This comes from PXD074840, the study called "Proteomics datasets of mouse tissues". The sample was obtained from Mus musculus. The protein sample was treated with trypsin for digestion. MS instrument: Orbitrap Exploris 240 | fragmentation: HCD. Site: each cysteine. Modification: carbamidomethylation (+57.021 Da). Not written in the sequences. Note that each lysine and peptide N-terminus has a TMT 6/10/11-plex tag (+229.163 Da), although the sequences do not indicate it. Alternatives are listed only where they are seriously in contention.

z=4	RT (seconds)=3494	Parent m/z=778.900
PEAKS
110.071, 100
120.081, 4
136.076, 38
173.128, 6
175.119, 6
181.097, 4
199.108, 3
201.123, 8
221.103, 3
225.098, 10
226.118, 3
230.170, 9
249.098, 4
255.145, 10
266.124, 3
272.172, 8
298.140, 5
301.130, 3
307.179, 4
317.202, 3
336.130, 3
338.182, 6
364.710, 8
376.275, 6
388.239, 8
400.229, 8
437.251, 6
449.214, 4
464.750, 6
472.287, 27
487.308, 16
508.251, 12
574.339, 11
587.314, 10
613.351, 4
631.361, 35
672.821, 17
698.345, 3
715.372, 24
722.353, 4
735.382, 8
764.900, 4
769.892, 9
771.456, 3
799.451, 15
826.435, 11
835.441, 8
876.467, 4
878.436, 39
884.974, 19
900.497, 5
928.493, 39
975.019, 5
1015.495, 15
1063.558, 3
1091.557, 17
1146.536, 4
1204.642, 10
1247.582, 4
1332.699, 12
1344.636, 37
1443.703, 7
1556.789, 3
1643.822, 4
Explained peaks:
- y(1), 175.12
- y(2), 272.17
- y(4), 472.29
- y(5), 587.31
- y(6), 715.37
- y(7), 878.44
- y(8), 1015.50
- y(8)^2, 508.25
- y(9), 1146.54
- y(10), 1247.58
- y(11), 1344.64
- y(11)^2, 672.82
- y(12), 1443.70
- y(12)^2, 722.35
- y(14), 1643.82
- b(1), 317.20
- b(2), 388.24
- b(3), 487.31
- b(4), 574.34
- b(5), 631.36
- b(7), 799.45
- b(8), 928.49
- b(9), 1091.56
- b(10), 1204.64
- b(11), 1332.70
- b(12)^2, 735.38
- b(13), 1556.79
- b(14)^2, 835.44
- b(15)^2, 884.97
- y(2)-NH3, 255.15
- y(6)-NH3, 698.35
- b(5)-H2O, 613.35
- b(13)-H2O^2, 769.89
- b(14)-H2O^2, 826.44
- b(15)-NH3^2, 876.47
- b(17)-H2O^2, 975.02
- a(7), 771.46
- a(8), 900.50
- a(9), 1063.56
- internal SI-CO, 173.13
- internal PT-H2O, 181.10
- internal PT, 199.11
- internal SI, 201.12
- internal HS, 225.10
- internal GPA, 226.12
- internal QH, 266.12
- internal PAE, 298.14
- internal HY, 301.13
- internal HSI, 338.18
- internal HSIV, 437.25
- Imm-H, 110.07
- Imm-Y, 136.08
- cleaved tag, 230.17
Candidates:
1. SAVSGPAEYLQHSIVPTMHYQDSLPR (confident)
PTMs: only the fixed ones; Theoretical neutral mass: 3111.5651 Da; Share of listed intensity explained: 93%; Bond coverage: 23 of 25; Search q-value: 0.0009; Protein: Carnitine O-palmitoyltransferase 2, mitochondrial (Cpt2, P52825); Protein positions: 26-51; Taxon: Mus musculus